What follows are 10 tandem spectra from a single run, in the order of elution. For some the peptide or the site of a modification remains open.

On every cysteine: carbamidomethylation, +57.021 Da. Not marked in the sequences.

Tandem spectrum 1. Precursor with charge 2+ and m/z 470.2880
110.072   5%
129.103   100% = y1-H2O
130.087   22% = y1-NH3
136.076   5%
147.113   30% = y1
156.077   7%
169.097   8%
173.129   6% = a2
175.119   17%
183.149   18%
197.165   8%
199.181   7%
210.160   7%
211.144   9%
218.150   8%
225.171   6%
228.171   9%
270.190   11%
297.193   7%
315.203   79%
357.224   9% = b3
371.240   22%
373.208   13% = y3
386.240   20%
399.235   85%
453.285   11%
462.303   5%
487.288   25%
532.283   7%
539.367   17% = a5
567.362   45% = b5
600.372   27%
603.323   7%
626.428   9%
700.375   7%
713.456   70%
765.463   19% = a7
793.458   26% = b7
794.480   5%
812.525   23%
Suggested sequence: SLRPLPEK
Posterior probability: 0.90
Monoisotopic mass: 938.5549 Da
Mass error: +6.9 ppm
Intensity explained: 35%
Bonds covered: 3 of 7
Measured neutral mass: 938.561 Da
Probable second peptide in the scan: KVIITAPAK/2 at m/z 470.81, with y2 218.150, b2 228.171, y3 315.203, y4 386.240, y5 487.288, y6 600.372, b6 626.428, y7 713.456, y8 812.525

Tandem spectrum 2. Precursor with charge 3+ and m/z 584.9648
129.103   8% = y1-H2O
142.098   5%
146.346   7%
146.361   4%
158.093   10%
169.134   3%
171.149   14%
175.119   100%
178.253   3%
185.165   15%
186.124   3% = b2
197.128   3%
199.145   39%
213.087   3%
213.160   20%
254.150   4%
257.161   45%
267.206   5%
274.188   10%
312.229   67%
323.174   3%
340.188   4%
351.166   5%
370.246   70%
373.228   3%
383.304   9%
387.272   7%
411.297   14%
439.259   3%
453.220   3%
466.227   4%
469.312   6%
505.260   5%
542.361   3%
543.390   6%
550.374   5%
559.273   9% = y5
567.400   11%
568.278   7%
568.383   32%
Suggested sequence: GKPVIGQGGPDSTPDAEK
Posterior probability: 0.60
Measured neutral mass: 1751.873 Da

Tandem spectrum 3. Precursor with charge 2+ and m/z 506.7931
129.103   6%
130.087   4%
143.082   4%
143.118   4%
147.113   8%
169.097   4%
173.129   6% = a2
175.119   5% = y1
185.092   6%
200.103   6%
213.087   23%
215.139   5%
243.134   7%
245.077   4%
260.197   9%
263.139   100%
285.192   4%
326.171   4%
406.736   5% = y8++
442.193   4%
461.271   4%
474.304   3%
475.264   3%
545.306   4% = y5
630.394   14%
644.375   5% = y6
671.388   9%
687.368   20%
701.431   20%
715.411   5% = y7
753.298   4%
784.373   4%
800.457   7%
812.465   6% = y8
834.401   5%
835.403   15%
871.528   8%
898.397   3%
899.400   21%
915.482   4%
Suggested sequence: SIPAVEGIAR
Posterior probability: 0.90
Monoisotopic mass: 1011.5713 Da
Mass error: +0.3 ppm
Intensity explained: 9%
Bonds covered: 5 of 9
Measured neutral mass: 1011.572 Da
Probable second peptide in the scan: AAGLAGVTVVR/2 at m/z 507.31, with b2 143.082, b3 200.103, y4 474.304, y6 630.394, y7 701.431

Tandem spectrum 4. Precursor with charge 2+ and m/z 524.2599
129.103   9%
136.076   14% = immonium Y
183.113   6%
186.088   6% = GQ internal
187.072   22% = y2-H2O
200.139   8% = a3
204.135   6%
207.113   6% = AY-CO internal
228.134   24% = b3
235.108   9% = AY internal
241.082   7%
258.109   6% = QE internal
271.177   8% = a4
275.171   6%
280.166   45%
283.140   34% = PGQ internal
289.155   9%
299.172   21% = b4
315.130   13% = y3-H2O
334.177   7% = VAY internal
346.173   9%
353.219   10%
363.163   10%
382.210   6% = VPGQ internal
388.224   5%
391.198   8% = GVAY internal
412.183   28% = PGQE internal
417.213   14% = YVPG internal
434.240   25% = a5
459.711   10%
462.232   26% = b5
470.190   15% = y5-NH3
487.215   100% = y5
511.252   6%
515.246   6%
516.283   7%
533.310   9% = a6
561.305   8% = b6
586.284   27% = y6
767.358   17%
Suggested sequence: AGVAYVPGQEG
Posterior probability: 0.90
Monoisotopic mass: 1046.5033 Da
Mass error: +1.9 ppm
Intensity explained: 72%
Bonds covered: 4 of 10
Measured neutral mass: 1046.505 Da

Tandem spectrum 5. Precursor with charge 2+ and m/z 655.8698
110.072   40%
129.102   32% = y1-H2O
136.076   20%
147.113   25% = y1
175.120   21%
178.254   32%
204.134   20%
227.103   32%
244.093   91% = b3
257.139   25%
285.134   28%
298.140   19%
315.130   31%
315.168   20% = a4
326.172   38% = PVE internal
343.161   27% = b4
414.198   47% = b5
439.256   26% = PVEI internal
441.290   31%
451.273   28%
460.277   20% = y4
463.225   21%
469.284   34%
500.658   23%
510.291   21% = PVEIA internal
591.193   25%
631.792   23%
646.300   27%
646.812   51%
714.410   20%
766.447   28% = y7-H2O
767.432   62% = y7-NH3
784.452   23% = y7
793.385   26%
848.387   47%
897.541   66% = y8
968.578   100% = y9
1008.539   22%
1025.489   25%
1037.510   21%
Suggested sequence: GGEVALQPVEIAK
Posterior probability: 0.99
Monoisotopic mass: 1309.7242 Da
Mass error: +0.7 ppm
Intensity explained: 48%
Bonds covered: 6 of 12
Measured neutral mass: 1309.725 Da

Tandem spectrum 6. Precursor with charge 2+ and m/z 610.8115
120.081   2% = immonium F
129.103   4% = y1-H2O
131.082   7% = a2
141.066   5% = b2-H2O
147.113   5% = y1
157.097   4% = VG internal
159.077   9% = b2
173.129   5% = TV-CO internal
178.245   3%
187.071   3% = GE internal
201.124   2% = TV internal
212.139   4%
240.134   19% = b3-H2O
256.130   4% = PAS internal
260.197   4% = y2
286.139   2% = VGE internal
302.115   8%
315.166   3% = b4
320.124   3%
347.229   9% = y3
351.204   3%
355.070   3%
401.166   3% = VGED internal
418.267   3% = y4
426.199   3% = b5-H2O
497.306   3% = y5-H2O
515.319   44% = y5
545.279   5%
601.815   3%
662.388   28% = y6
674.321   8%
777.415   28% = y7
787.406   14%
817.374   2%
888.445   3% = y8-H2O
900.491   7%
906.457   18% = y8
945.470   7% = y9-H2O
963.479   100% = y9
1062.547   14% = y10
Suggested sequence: GTVGEDFPASLK
Posterior probability: 0.99
Monoisotopic mass: 1219.6085 Da
Mass error: -0.0 ppm
Intensity explained: 84%
Bonds covered: 10 of 11
Measured neutral mass: 1219.608 Da

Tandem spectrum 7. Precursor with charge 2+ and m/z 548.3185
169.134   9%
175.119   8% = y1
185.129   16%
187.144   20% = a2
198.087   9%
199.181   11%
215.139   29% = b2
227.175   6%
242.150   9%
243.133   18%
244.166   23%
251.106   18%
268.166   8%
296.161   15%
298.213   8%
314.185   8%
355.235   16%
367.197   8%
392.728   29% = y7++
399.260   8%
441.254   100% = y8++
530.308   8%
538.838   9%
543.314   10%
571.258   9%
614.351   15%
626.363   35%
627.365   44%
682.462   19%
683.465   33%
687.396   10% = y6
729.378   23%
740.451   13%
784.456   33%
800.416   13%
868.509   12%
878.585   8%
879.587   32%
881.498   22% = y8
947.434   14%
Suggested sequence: TLPPGVAWVR
Posterior probability: 0.90
Monoisotopic mass: 1094.6237 Da
Mass error: -1.1 ppm
Intensity explained: 29%
Bonds covered: 4 of 9
Measured neutral mass: 1094.622 Da

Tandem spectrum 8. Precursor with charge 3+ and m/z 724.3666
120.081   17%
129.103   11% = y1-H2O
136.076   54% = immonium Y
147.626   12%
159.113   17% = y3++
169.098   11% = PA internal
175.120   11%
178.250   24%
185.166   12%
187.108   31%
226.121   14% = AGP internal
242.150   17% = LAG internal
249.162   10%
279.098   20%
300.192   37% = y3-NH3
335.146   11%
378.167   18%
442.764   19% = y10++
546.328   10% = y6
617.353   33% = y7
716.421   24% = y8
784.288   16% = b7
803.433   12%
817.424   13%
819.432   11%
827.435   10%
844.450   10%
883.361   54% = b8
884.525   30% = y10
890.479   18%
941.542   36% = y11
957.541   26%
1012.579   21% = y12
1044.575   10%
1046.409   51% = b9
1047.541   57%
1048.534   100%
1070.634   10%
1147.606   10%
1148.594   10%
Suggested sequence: M(+15.99)GHPESEVYLAGPAVAAASAVK
Posterior probability: 0.90
Monoisotopic mass: 2170.0729 Da
Mass error: +2.4 ppm
Intensity explained: 49%
Bonds covered: 10 of 21
Measured neutral mass: 2170.078 Da

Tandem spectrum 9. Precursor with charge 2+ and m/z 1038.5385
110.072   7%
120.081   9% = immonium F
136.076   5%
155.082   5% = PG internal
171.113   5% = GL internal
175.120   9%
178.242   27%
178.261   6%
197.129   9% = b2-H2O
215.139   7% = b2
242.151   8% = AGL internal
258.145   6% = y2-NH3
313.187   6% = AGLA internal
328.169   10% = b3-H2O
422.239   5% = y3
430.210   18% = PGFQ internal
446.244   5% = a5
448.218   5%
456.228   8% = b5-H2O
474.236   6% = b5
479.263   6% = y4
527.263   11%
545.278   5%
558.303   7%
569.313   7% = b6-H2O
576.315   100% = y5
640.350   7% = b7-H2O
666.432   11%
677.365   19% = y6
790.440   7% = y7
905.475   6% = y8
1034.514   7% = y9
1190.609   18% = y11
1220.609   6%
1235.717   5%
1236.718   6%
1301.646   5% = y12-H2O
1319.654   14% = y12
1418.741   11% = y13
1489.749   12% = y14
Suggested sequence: LTMAGLAVEGVEDLTPGFQK
Posterior probability: 0.99
Monoisotopic mass: 2075.0609 Da
Mass error: +0.7 ppm
Intensity explained: 75%
Bonds covered: 13 of 19
Measured neutral mass: 2075.062 Da

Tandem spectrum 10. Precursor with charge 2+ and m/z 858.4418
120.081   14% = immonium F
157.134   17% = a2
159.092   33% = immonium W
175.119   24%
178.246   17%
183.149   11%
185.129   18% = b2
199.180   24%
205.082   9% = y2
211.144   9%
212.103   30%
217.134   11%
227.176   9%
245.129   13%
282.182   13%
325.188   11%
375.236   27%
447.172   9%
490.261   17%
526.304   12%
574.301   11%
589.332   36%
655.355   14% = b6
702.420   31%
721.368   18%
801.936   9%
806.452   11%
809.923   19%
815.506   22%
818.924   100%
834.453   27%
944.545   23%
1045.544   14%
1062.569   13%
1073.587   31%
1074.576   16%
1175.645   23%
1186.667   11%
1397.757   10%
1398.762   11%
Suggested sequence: ALEPFPLALMEWLGE
Posterior probability: 0.60
Measured neutral mass: 1714.869 Da
Probable second peptide in the scan: LLDPPLHEFLPNIEELLVDVTR/3 at m/z 858.14, with y1 175.119, b2 227.176, y3 375.236, y4 490.261, y5 589.332, y8 944.545, b9 1062.569, y9 1073.587, b10 1175.645, y10 1186.667, y12 1397.757

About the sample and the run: Source species: Moorella thermoacetica ATCC 39073. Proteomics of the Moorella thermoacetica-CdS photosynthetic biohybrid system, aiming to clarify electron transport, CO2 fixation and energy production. Experimental condition: strain: ATCC 39073. The digestion used trypsin. MS/MS on Orbitrap Fusion Lumos, fragmentation by HCD.